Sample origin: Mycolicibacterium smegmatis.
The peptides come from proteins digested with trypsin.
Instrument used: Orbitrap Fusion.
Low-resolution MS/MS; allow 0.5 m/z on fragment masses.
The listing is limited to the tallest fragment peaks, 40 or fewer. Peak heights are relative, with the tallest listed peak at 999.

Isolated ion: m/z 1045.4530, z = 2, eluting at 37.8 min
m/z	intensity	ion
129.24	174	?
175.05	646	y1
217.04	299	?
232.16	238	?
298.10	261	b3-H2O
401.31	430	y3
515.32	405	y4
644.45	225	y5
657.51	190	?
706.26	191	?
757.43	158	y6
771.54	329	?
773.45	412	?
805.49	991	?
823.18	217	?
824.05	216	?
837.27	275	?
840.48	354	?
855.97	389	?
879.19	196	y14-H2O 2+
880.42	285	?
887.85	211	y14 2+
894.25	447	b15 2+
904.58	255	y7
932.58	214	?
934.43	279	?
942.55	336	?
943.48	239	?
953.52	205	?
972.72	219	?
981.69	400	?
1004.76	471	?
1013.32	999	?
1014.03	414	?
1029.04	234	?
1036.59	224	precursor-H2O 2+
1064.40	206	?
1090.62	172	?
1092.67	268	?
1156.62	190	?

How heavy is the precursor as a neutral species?
With 1.00728 as the proton mass, (m/z − 1.00728) × 2 = 2088.891 Da.

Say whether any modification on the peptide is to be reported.
Yes, namely oxidation on M6, carbamidomethylation on C8 and oxidation on M11.

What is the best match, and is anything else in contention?
VTDTPM(ox)DC(cam)HLM(ox)IENPER
Conf.: near certain, 99%

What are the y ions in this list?
y1, y3, y4, y5, y6, y7 and y14.

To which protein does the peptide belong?
Ribulose-phosphate 3-epimerase (rpe, A0QWU4), residues 57 to 73.

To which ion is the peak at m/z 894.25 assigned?
m/z: 894.25 | Ion: b15 2+ | Description: the first 15 residues (VTDTPMDCHLMIENP), charge 2+